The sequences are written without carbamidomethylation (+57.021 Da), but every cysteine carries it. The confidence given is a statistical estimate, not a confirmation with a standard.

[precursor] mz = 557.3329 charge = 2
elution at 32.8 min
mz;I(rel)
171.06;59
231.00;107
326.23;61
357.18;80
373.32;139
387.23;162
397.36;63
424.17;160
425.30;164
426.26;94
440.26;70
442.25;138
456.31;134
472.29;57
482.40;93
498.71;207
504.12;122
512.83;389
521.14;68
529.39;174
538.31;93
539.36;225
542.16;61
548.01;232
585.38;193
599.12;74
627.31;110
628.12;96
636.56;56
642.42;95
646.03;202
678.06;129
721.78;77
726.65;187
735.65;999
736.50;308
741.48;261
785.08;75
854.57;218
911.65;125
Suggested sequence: SKQQIGVIGLA (secure)
Modified residues: none
Molecular formula: C49H88N14O15
Calculated mass: 1112.6554 Da
Mass error: -3.7 ppm
Share of listed intensity explained: 28%
Backbone bonds with an ion: 5 of 10
Precursor neutral mass: 1112.651 Da
Peptide ends: one end was not made by the enzyme
Order not fixed by the main ion series: S1-I5, G6-V7
What each peak is: 326.23 = b3-H2O, 373.32 = y4, 456.31 = b9++, 512.83 = b10++, 529.39 = y6, 585.38 = b5, 642.42 = b6 or y7, 741.48 = b7, 854.57 = b8, 911.65 = b9

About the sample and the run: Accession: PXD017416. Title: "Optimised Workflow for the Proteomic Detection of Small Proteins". The sample derives from Bacillus subtilis subsp. subtilis str. 168. Recorded for this sample: strain: 168 trp+; material: cells (intracellular proteins); extract: Arg-C digest; method: LTQ Orbitrap Elite, CID. These are CID spectra. Fragments were measured at unit resolution, so match them within 0.5 m/z.